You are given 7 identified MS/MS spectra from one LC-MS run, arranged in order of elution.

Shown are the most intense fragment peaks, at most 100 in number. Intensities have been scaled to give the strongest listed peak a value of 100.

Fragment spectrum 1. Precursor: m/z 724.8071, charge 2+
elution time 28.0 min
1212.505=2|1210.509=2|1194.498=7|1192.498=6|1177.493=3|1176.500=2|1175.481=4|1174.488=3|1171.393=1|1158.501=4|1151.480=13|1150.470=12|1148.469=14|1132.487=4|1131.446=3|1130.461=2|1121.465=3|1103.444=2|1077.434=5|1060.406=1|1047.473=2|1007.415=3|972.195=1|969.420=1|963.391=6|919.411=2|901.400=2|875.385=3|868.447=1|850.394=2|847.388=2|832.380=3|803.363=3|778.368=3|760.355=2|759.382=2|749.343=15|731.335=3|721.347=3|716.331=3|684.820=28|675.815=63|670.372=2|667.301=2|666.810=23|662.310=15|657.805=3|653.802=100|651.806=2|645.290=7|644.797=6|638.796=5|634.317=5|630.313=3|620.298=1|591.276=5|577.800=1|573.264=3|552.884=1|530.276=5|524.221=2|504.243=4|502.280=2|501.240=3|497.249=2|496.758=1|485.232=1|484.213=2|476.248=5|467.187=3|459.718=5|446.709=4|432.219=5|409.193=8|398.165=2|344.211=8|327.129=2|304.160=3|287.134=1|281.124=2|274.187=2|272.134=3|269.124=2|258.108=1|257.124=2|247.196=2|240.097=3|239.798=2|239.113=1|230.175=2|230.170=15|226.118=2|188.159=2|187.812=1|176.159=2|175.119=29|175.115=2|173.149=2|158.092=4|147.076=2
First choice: [TMT6plex]-NC[Carbamidomethyl]SASTS[Phospho]QER
Assignment confidence: 90%
Bonds covered: 9 of 9
Assigned peaks: 675.815 -> parent-H3PO4++, 175.119 -> y1+, 662.310 -> b4+, 749.343 -> b5+, 230.170 -> whole tag, 344.211 -> b1+, 645.290 -> b4-NH3+, 432.219 -> y3+, 634.317 -> a4+, 476.248 -> a2+, 591.276 -> b3+, 504.243 -> b2+, 158.092 -> y1-NH3+, 731.335 -> b5-H2O+, 832.380 -> b6-H2O+, 1007.415 -> y9-H3PO4+, 501.240 -> y4-H3PO4+, 304.160 -> y2+, 573.264 -> b3-H2O+, 721.347 -> a5+, 1047.473 -> b8-H3PO4+, 847.388 -> y8-H3PO4+, 850.394 -> b6+, 760.355 -> y7-H3PO4+, 919.411 -> b7-H3PO4+, 287.134 -> y2-NH3+

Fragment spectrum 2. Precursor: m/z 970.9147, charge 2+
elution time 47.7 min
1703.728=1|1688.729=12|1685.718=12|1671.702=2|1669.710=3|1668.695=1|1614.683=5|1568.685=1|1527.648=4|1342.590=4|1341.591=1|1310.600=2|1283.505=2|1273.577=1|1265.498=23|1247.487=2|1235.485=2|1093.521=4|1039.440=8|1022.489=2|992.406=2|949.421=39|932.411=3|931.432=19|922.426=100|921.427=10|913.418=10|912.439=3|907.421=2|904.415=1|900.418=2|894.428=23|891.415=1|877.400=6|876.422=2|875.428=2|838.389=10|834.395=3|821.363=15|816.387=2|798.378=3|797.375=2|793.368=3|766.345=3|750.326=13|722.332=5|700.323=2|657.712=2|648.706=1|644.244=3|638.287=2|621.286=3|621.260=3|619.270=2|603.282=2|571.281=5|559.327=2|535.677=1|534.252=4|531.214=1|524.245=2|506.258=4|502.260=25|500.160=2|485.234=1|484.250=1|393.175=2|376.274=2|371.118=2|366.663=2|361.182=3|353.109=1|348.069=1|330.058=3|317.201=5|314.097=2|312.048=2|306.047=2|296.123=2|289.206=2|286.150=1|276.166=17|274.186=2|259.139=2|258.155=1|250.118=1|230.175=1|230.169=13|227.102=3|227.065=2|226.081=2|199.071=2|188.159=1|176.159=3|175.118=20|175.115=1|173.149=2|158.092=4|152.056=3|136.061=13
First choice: [TMT6plex]-SGC[Carbamidomethyl]SEAQPPES[Phospho]PETR
Assignment confidence: 99%
Bonds covered: 9 of 14
Assigned peaks: 949.421 -> b7+, 502.260 -> y4+, 894.428 -> y8-H3PO4+, 175.118 -> y1+, 276.166 -> y2+, 821.363 -> b6+, 750.326 -> b5+, 230.169 -> whole tag, 921.427 -> a7+, 571.281 -> y5-H3PO4+, 317.201 -> b1+, 722.332 -> a5+, 158.092 -> y1-NH3+, 1093.521 -> y10-H3PO4+, 534.252 -> b3+, 506.258 -> a3+, 793.368 -> a6+, 621.286 -> b4+, 797.375 -> y7-H3PO4+, 289.206 -> a1+, 700.323 -> y6-H3PO4+, 259.139 -> y2-NH3+, 1022.489 -> y9-H3PO4+, 992.406 -> y8+, 484.250 -> y4-H2O+, 258.155 -> y2-H2O+, 1341.591 -> b11-H3PO4+, 485.234 -> y4-NH3+

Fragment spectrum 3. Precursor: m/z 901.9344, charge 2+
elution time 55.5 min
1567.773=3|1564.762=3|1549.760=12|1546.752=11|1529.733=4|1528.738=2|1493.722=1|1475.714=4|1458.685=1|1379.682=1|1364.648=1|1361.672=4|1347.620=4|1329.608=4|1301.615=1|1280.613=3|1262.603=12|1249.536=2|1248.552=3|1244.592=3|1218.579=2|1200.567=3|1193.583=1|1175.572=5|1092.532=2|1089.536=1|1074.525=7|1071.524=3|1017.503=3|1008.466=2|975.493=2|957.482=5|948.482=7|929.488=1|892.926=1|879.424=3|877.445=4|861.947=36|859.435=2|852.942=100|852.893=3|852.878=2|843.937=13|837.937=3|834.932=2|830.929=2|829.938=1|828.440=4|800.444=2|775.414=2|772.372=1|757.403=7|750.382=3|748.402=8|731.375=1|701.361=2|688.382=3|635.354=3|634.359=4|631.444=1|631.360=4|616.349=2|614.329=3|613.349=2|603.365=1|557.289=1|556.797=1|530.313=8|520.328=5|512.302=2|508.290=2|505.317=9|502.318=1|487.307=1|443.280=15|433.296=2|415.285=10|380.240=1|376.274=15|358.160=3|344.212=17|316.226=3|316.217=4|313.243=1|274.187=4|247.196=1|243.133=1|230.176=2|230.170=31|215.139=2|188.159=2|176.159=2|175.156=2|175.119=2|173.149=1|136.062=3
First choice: [TMT6plex]-NVSTGS[Phospho]AENEEK[TMT6plex]
Assignment confidence: 99%
Bonds covered: 11 of 11
Assigned peaks: 852.942 -> parent-H3PO4++, 230.170 -> whole tag, 344.212 -> b1+, 376.274 -> y1+, 443.280 -> b2+, 1262.603 -> y10-H3PO4+, 415.285 -> a2+, 505.317 -> y2+, 748.402 -> y4+, 530.313 -> b3+, 757.403 -> b6-H3PO4+, 948.482 -> y6+, 1074.525 -> y8-H3PO4+, 1175.572 -> y9-H3PO4+, 957.482 -> b8-H3PO4+, 1361.672 -> y11-H3PO4+, 1329.608 -> b11-H3PO4+, 631.360 -> b4+, 828.440 -> b7-H3PO4+, 316.217 -> a1+, 877.445 -> y5+, 634.359 -> y3+, 1200.567 -> b10-H3PO4+, 1017.503 -> y7-H3PO4+, 688.382 -> b5+, 1071.524 -> b9-H3PO4+, 614.329 -> b4-NH3+, 613.349 -> b4-H2O+, 616.349 -> y3-H2O+, 859.435 -> y5-H2O+, 512.302 -> b3-H2O+, 502.318 -> a3+, 603.365 -> a4+, 731.375 -> y4-NH3+, 487.307 -> y2-H2O+, 892.926 -> parent-H2O++

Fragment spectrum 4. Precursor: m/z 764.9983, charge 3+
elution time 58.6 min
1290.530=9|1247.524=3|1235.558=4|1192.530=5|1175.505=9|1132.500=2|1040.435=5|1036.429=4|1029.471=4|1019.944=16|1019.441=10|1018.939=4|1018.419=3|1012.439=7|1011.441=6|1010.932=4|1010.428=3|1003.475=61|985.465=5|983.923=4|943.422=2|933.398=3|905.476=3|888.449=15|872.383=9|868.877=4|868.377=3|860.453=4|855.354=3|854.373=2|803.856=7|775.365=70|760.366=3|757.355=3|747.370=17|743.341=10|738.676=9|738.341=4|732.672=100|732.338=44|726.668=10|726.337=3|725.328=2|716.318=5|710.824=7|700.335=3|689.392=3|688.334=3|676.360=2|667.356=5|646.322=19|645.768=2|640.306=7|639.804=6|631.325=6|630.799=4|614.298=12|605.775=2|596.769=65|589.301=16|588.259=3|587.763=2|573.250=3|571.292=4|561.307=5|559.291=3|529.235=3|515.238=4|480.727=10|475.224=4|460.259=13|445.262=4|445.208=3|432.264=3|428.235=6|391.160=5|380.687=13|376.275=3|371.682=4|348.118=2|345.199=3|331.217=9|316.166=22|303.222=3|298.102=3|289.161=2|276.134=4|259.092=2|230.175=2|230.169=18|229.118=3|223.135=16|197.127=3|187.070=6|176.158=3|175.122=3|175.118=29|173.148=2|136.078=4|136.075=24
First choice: [TMT6plex]-TEEGEIDYS[Phospho]AEEGENRR
Assignment confidence: 99%
Bonds covered: 13 of 16
Assigned peaks: 732.672 -> parent-H3PO4+++ iso1, 775.365 -> b5+, 596.769 -> y10-H3PO4++, 1003.475 -> b7+, 732.338 -> parent-H3PO4+++, 175.118 -> y1+, 136.075 -> immonium Y, 316.166 -> y5++, 646.322 -> b4+, 230.169 -> whole tag, 747.370 -> a5+, 223.135 -> y3++, 589.301 -> b3+, 888.449 -> b6+, 460.259 -> b2+, 380.687 -> y6++, 614.298 -> y5-NH3+, 743.341 -> y6-NH3+, 480.727 -> y8++, 872.383 -> y7-NH3+, 331.217 -> b1+, 710.824 -> y12-H3PO4++, 803.856 -> y14-H3PO4++, 187.070 -> internal-EG, 631.325 -> y5+, 428.235 -> y3-NH3+, 985.465 -> b7-H2O+, 1192.530 -> y10-H3PO4+, 561.307 -> a3+, 1029.471 -> y9-H3PO4+, 371.682 -> y6-H2O++, 445.262 -> y3+, 571.292 -> b3-H2O+, 1235.558 -> b9-H3PO4+, 860.453 -> a6+, 868.877 -> y15-H3PO4++ iso1, 515.238 -> y9-H3PO4++, 303.222 -> a1+, 760.366 -> y6+, 868.377 -> y15-H3PO4++, 445.208 -> y7++, 229.118 -> internal-ID, 432.264 -> a2+, 757.355 -> b5-H2O+, 259.092 -> internal-EE, 943.422 -> y8-NH3+

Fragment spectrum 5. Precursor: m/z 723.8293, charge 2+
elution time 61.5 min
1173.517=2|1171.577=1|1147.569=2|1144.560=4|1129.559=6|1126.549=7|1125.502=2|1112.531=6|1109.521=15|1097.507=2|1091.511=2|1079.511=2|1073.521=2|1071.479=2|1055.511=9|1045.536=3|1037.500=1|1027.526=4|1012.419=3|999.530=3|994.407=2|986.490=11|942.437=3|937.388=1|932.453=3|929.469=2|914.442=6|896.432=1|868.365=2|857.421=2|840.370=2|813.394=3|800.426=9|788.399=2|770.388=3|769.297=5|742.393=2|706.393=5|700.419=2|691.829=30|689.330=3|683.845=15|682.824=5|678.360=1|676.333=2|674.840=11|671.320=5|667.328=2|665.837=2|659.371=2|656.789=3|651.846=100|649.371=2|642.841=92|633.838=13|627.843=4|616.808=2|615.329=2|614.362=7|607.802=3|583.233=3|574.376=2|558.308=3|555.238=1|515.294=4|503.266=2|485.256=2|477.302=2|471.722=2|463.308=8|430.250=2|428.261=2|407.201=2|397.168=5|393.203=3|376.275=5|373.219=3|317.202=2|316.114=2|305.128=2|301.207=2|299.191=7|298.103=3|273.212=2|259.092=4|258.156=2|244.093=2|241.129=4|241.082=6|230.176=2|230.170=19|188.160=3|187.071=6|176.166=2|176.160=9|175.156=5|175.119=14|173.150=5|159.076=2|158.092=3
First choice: [TMT6plex]-S[Phospho]GEGEVSGLM[Oxidation]R
Assignment confidence: 90%
Bonds covered: 7 of 10
Assigned peaks: 691.829 -> parent-CH4SO++, 230.170 -> whole tag, 175.119 -> y1+, 986.490 -> y10-CH4SO+, 674.840 -> parent-H3PO4++, 800.426 -> y8-CH4SO+, 614.362 -> y6-CH4SO+, 914.442 -> b8-H3PO4+, 671.320 -> b5-H3PO4+, 769.297 -> b5+, 397.168 -> b1+, 1027.526 -> b9-H3PO4+, 515.294 -> y5-CH4SO+, 158.092 -> y1-NH3+, 770.388 -> b6-H3PO4+, 1012.419 -> b8+, 583.233 -> b3+, 868.365 -> b6+, 994.407 -> b8-H2O+, 305.128 -> y2-NH3+, 929.469 -> y9-CH4SO+, 428.261 -> y4-CH4SO+, 857.421 -> b7-H3PO4+, 485.256 -> b3-H3PO4+, 1097.507 -> a9+, 840.370 -> a6+, 1125.502 -> b9+, 258.156 -> y2-CH4SO+, 678.360 -> y6+, 555.238 -> a3+, 937.388 -> b7-H2O+

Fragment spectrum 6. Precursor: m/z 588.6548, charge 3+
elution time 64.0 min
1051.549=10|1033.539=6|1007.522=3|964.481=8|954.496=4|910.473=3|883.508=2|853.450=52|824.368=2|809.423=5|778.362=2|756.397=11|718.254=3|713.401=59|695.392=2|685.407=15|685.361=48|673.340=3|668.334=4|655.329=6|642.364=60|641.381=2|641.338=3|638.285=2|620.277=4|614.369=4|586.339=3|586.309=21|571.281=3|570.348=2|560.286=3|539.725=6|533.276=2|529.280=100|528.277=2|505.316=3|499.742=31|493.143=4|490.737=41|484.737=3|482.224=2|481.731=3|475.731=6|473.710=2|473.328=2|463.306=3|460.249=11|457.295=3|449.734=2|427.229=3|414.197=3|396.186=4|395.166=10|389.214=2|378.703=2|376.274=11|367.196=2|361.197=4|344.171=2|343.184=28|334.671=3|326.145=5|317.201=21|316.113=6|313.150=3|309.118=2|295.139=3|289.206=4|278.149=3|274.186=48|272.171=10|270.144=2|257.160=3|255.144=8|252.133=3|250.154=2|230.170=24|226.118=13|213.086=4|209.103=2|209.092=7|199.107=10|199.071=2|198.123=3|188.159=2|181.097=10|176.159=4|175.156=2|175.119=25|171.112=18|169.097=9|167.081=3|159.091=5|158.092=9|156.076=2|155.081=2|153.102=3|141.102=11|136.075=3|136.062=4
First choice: [TMT6plex]-SPDLAPTPAPQSTPR
Assignment confidence: 99%
Bonds covered: 11 of 14
Assigned peaks: 529.280 -> b3+, 642.364 -> b4+, 713.401 -> b5+, 853.450 -> y8+, 685.361 -> y6+, 343.184 -> y6++, 175.119 -> y1+, 230.170 -> whole tag, 317.201 -> b1+, 171.112 -> internal-PT-CO, 685.407 -> a5+, 226.118 -> internal-PQ, 460.249 -> y4+, 141.102 -> internal-AP-CO, 756.397 -> y7+, 181.097 -> internal-PT-H2O, 1051.549 -> y10+, 199.107 -> internal-PT, 272.171 -> y2+, 169.097 -> internal-AP, 158.092 -> y1-NH3+, 255.144 -> y2-NH3+, 1033.539 -> y10-H2O+, 614.369 -> a4+, 289.206 -> a1+, 954.496 -> y9+, 668.334 -> y6-NH3+, 213.086 -> internal-PD, 313.150 -> internal-PQS, 252.133 -> internal-APT-H2O, 334.671 -> y6-NH3++, 198.123 -> internal-PQ-CO, 295.139 -> internal-PQS-H2O, 414.197 -> internal-PQST, 571.281 -> y5-NH3+, 427.229 -> y8++, 367.196 -> internal-APTP, 695.392 -> b5-H2O+, 378.703 -> y7++, 270.144 -> internal-APT

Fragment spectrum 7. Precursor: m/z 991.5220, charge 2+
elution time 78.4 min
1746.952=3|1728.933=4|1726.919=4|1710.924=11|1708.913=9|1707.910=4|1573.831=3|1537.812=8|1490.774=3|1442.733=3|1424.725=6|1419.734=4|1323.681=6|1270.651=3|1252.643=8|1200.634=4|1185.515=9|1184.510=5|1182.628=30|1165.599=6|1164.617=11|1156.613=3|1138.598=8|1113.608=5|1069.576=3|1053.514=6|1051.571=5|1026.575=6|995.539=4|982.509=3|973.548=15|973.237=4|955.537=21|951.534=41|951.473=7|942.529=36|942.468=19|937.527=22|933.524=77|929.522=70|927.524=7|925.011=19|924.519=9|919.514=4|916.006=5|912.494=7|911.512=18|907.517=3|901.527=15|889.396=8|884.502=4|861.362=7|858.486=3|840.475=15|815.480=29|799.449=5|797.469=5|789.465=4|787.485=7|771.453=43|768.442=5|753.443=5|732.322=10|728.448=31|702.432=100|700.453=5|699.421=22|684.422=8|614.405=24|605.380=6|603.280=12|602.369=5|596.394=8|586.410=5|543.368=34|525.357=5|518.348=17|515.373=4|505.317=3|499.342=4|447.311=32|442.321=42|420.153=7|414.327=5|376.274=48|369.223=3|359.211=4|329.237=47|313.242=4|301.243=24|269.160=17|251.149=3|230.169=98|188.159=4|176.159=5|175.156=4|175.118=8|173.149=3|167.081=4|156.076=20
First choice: [TMT6plex]-VLTANSNPSS[Phospho]PSAAK[TMT6plex]
Assignment confidence: 95%
Bonds covered: 14 of 14
Assigned peaks: 702.432 -> y5+, 230.169 -> whole tag, 929.522 -> b7+, 376.274 -> y1+, 329.237 -> b1+, 771.453 -> y6-H3PO4+, 442.321 -> b2+, 942.529 -> parent-H3PO4++, 543.368 -> b3+, 447.311 -> y2+, 728.448 -> b5+, 1182.628 -> b10-H3PO4+, 815.480 -> b6+, 301.243 -> a1+, 614.405 -> b4+, 955.537 -> y8-H3PO4+, 911.512 -> b7-H2O+, 518.348 -> y3+, 901.527 -> a7+, 596.394 -> b4-H2O+, 684.422 -> y5-H2O+, 912.494 -> b7-NH3+, 787.485 -> a6+, 1053.514 -> y8+, 605.380 -> y4+, 1026.575 -> b8+, 797.469 -> b6-H2O+, 1113.608 -> b9+, 586.410 -> a4+, 700.453 -> a5+, 525.357 -> b3-H2O+, 414.327 -> a2+, 515.373 -> a3+, 982.509 -> parent-H2O++, 858.486 -> y7-H3PO4+, 1069.576 -> y9-H3PO4+, 1156.613 -> y10-H3PO4+, 1442.733 -> y13-H3PO4+, 1270.651 -> y11-H3PO4+

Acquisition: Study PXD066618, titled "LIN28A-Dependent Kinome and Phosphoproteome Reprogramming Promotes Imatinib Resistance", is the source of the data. Sampled organism(s): Homo sapiens. The study compares the proteome and phosphoproteome of the K562 chronic myeloid leukemia cell line with an imatinib-resistant derivative (ImR), cultured with or without imatinib, to find mediators of tyrosine kinase inhibitor resistance. Further TMT plexes compare ImR cells with LIN28A shRNA knockdown against scrambled control, and K562 cells overexpressing LIN28A against empty vector. Each run is a high-pH fraction of one multiplexed TMT-11plex pool, so conditions are mixed within each run. Experimental condition: material: cells; medium: IMDM with GlutaMAX and 10% fetal bovine serum; extract: pSer/pThr phosphopeptides (Ti4+-IMAC). Digestion enzyme: trypsin. Tandem mass spectra were obtained on Q Exactive Plus by means of HCD fragmentation.